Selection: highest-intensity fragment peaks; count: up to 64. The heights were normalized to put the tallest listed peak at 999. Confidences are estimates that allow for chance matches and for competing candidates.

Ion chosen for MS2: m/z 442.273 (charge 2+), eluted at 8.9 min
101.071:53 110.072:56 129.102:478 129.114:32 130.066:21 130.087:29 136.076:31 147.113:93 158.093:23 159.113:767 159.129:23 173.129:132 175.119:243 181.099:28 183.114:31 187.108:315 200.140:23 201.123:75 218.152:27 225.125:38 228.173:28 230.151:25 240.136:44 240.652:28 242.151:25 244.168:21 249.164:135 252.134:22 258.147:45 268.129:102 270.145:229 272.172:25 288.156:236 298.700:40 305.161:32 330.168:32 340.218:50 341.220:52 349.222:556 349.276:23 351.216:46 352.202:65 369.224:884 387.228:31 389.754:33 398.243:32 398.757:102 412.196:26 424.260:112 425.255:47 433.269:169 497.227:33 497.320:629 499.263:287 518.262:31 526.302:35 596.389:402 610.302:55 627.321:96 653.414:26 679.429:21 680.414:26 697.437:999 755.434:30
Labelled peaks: 697.437 y6+ | 369.224 y3+ | 159.113 a2+ | 497.320 y4+ | 349.222 y6++ | 596.389 y5+ | 187.108 b2+ | 175.119 y1+ | 288.156 b3+ | 270.145 b3-H2O+ | 433.269 precursor-H2O++ | 249.164 y4++ | 173.129 int VT-CO | 398.757 y7++ | 201.123 int VT | 352.202 y3-NH3+ | 340.218 y6-H2O++ | 351.216 y3-H2O+ | 298.700 y5++ | 389.754 y7-H2O++ | 129.114 imm. R | 183.114 int VT-H2O | 387.228 b4+ | 240.652 y4-NH3++ | 228.173 int VK | 680.414 y6-NH3+ | 272.172 y2+ | 158.093 y1-NH3+ | 679.429 y6-H2O+
Candidate peptides:
- SVTVKPPR	99%
Modified residues: none
Molecular formula: C39H70N12O11
Theoretical neutral mass: 882.5287 Da
Explained intensity: 75%
Bond coverage: 7 of 7
Source protein: Ribosome biogenesis protein Nop10 (nop10, Q6LWK3)
Neutral mass: 882.531 Da

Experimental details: The study covers Nitratidesulfovibrio vulgaris str. Hildenborough and Methanococcus maripaludis S2. Sample conditions: treatment: monoculture; material: whole cells; medium: CCMA medium, anaerobic, 37 °C; time: stationary phase. Enzyme: trypsin. MS instrument: Orbitrap Exploris 480 | fragmentation: HCD.